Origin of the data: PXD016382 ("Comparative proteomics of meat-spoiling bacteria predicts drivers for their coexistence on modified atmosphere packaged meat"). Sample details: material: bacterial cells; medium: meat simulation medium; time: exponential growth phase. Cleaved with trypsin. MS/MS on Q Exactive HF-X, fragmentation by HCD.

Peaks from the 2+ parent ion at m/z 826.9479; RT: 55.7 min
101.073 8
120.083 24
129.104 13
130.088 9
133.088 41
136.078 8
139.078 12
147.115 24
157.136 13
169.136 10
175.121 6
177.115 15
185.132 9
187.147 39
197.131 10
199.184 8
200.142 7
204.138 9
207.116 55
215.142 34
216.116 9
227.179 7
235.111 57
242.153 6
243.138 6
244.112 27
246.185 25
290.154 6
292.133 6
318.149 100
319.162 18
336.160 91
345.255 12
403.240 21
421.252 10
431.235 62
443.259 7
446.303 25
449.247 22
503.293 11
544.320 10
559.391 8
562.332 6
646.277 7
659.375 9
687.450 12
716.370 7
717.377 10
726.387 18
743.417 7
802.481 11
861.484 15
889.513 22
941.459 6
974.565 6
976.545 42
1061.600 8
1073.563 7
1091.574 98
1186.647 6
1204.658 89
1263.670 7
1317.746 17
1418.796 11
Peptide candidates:
1. SFTILDSSDQLTVVK, probable
Mods: none; Chemical formula: C73H121N17O26; Calculated mass: 1651.8669 Da; Precursor mass error: +8.7 ppm; Intensity explained: 76%; Bond coverage: 13 of 14; Protein: ATP-dependent DNA helicase (pcrA, A0A2X0S2N2); Taxon: Brochothrix thermosphacta; Precursor neutral mass: 1651.881 Da
Ion assignments:
  147.115 y1
  246.185 y2
  345.255 y3
  446.303 y4
  559.391 y5
  687.450 y6
  802.481 y7
  889.513 y8
  976.545 y9
  1091.574 y10
  1204.658 y11
  1317.746 y12
  659.375 y12++
  1418.796 y13
  235.111 b2
  336.160 b3
  449.247 b4
  562.332 b5
  129.104 y1-H2O
  130.088 y1-NH3
  1073.563 y10-H2O
  1186.647 y11-H2O
  318.149 b3-H2O
  431.235 b4-H2O
  544.320 b5-H2O
  207.116 a2
  421.252 a4
  187.147 int. TI-CO
  197.131 int. TI-H2O
  199.184 int. IL-CO
  215.142 int. TI
  227.179 int. IL
  242.153 int. QL
  443.259 int. TILD
  101.073 Imm-Q
  120.083 Imm-F